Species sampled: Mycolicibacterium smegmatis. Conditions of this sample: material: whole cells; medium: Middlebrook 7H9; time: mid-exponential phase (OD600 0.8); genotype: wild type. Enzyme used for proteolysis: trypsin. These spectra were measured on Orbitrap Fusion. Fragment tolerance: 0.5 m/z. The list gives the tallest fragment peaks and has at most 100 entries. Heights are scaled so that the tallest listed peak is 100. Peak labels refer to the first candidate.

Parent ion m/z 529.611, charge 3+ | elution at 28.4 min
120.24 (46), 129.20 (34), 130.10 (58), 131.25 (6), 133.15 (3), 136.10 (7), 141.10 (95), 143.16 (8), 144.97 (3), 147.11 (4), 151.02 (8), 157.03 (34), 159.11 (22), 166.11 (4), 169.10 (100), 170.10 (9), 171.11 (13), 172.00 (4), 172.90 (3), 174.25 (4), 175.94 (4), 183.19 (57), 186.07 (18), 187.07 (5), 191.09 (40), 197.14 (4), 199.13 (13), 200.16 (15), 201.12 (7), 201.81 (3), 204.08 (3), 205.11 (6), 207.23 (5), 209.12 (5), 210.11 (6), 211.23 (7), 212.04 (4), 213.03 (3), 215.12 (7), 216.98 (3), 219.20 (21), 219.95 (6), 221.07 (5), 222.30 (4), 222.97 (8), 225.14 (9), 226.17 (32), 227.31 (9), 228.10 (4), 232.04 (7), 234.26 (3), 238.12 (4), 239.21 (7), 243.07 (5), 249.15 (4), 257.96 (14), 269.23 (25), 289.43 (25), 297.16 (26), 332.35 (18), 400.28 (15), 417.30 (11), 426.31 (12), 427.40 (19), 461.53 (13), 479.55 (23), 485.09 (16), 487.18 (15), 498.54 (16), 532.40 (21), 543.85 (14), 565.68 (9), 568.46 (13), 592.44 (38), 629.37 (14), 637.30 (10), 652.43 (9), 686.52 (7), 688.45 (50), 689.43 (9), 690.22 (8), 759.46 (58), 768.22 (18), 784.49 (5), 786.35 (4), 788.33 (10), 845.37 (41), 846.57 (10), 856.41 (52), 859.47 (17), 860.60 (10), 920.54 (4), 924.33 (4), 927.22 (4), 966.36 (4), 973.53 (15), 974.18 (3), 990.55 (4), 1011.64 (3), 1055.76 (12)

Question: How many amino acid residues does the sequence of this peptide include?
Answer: The peptide has 14 residues.

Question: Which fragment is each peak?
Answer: 289.43 (y2), 426.31 (y3), 788.33 (y6), 845.37 (y7), 1055.76 (y9), 592.44 (y10 2+), 487.18 (y13 3+), 200.16 (b2), 532.40 (b5), 629.37 (b6), 400.28 (b8 2+), 183.19 (b2-NH3), 120.24 (imm F)

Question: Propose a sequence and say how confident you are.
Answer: KAFGQPIGSFQHNR (probable)

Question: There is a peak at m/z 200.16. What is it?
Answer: Ion b2 is the peak at m/z 200.16: the first 2 residues (KA), charge 1+.